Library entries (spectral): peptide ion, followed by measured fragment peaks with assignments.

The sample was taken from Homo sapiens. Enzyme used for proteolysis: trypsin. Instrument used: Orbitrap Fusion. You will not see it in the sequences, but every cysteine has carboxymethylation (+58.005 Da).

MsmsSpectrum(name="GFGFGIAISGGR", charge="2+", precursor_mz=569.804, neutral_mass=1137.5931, m_z=np.array([110.071, 115.086, 120.081, 129.102, 132.834, 136.076, 143.118, 144.101, 147.113, 157.133, 159.092, 167.485, 173.129, 173.491, 175.119, 175.928, 177.102, 177.618, 183.115, 183.150, 185.128, 187.107, 199.180, 201.124, 205.098, 211.147, 213.160, 215.138, 240.138, 247.370, 251.469, 256.166, 262.120, 270.744, 286.965, 345.226, 361.150, 376.197, 381.194, 423.726, 438.216, 481.378, 489.279, 490.239, 542.306, 560.317, 563.273, 573.344, 611.836, 618.333, 619.798, 657.335, 673.401, 730.425, 747.380, 770.427, 801.476, 846.442, 847.448, 877.495, 934.515, 1071.249]), h=np.array([115, 79, 355, 403, 42, 256, 91, 43, 119, 137, 59, 48, 93, 999, 167, 47, 292, 51, 60, 63, 96, 99, 63, 139, 130, 54, 71, 79, 67, 54, 58, 55, 216, 58, 60, 86, 65, 187, 63, 72, 67, 71, 163, 104, 82, 559, 59, 79, 91, 156, 108, 184, 131, 484, 198, 90, 65, 91, 148, 97, 194, 72]), annotation=["", "", "imm. F", "", "", "", "", "", "", "", "", "", "", "", "y1", "", "a2", "", "", "", "", "", "", "", "b2", "", "", "", "", "", "", "", "b3", "", "", "", "", "y4", "", "", "", "", "y5", "", "y6-H2O", "y6", "", "", "", "", "", "", "y7", "y8", "", "", "", "", "", "y9", "y10", ""])
Certainty: 99%